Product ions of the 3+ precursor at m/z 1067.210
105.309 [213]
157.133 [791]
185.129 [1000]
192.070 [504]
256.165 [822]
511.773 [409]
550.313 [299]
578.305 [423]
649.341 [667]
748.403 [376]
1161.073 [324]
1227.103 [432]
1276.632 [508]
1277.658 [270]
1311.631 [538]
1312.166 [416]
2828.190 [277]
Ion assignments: 157.133: a_2, 185.129: b_2, 256.165: b_3, 511.773: y_8++, 550.313: a_7, 578.305: b_7, 649.341: b_8, 748.403: b_9, 1161.073: y_22++
Candidate sequences:
* ALAAGGHAVMLGSLLAGTSESPGETEIYQGRR (0.60)
Observed mass: 3198.608 Da

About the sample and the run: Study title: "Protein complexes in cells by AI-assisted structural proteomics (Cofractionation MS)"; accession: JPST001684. The sample is from Bacillus subtilis subsp. subtilis str. 168. Sample details: strain: 168. Protease: trypsin. Instrument: Q Exactive.